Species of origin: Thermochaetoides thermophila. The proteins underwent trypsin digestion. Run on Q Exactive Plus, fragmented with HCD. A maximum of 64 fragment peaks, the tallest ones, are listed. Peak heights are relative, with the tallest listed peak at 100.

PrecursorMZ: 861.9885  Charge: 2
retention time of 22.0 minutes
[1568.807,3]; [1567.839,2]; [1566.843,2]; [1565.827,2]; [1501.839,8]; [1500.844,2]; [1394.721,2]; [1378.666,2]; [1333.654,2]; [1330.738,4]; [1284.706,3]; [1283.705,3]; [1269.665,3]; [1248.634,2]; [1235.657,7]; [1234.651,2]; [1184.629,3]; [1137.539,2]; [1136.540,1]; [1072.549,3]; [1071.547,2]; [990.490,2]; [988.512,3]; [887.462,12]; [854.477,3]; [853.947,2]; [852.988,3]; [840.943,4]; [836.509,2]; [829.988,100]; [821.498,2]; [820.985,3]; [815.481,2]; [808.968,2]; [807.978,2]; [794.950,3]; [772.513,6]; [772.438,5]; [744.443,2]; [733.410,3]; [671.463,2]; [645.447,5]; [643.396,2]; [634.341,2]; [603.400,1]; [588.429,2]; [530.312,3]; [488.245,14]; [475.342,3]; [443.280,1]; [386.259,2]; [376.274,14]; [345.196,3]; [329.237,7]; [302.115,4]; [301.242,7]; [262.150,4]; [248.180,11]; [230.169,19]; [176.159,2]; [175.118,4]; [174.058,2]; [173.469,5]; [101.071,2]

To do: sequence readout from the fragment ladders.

The precursor m/z of 861.9885 at charge 2+ translates to a neutral mass of 1721.962 Da.

The y ions, taken from the C-terminus, build up from water plus a proton (19.018):
y1 376.274: +357.256 = K(+229.16)
y2 475.342: +99.068 = V
y3 588.429: +113.087 = L/I
y5 836.509: +248.080 = a mass that would fit M(+15.99) + T
The whole peptide (MH+) lies 886.46 above the last y ion, matching an unassigned stretch

b series, N-terminal residue first, counted from a proton (1.007):
b1 329.237: +328.230 = V with the terminal +229.16
b2 386.259: +57.022 = G
b3 443.280: +57.021 = G
b4 530.312: +87.032 = S
b5 643.396: +113.084 = L/I
b6 772.438: +129.042 = E
b7 887.462: +115.024 = D
b8 988.512: +101.050 = T
b10 1248.634: +260.122 = a mass that would fit L/I + M(+15.99), or P + Y
From the end of the b ladder to the whole peptide (MH+, less water): 456.33 = a mass that would fit K(+229.16) + V

Joining the ladders at b 988.512 and y 588.429: 147.04 = M(+15.99)

It matches (tmt)-VGGSLEDTM(ox)LVK(tmt), which is 1721.964 Da by calculation. The steps do not tell L from I, so the letters chosen there are not shown by the ladders.

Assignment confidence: 99%
Marked peaks: 376.274 y1 +K(tmt) | 475.342 y2 +V | 588.429 y3 +L | 836.509 y5 +TM(ox) | 329.237 b1 +(tmt)-V | 386.259 b2 +G | 443.280 b3 +G | 530.312 b4 +S | 643.396 b5 +L | 772.438 b6 +E | 887.462 b7 +D | 988.512 b8 +T | 1248.634 b10 +M(ox)L | 671.463 y4-CH4SO | 772.513 y5-CH4SO | 1330.738 y11-CH4SO | 1071.547 b9-CH4SO | 1184.629 b10-CH4SO | 1283.705 b11-CH4SO | 301.242 a1 | 744.443 a6 | 829.988 precursor-CH4SO++ | 852.988 precursor-H2O++ | 230.169 tag ion | 1284.706 b11-CH4SO isotope
Another precursor seems to contribute: (tmt)-TMTAVSLSVDPESR/2 at m/z 861.45, with 175.118 y1 | 262.150 y2 | 488.245 y4 | 634.341 b4 | 733.410 b5 | 1234.651 b10